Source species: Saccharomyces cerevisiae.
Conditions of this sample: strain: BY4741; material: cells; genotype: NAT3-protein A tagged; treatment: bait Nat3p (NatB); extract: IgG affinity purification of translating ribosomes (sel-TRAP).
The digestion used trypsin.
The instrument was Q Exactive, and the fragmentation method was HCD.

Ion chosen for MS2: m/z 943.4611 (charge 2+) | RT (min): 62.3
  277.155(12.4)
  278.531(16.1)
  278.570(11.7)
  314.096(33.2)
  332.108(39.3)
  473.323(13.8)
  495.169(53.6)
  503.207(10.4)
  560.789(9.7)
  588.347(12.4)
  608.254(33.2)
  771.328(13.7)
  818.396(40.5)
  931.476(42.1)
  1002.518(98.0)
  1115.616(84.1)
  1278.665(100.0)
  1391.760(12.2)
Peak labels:
473.323  y4
588.347  y5 +D
818.396  y7 +DD
931.476  y8 +L
1002.518  y9 +A
1115.616  y10 +L
1278.665  y11 +Y
1391.760  y12 +L
332.108  b3 +DSE
495.169  b4 +Y
608.254  b5 +L
771.328  b6 +Y
314.096  b3-18
277.155  internal YL
Leading candidate: DSEYLYLALDDDRLGK, 99%
Modified residues: none | Formula: C83H128N20O30 | Intensity explained: 92% | Backbone bonds with an ion: 9 of 15 | Species: Saccharomyces cerevisiae | Neutral mass: 1884.908 Da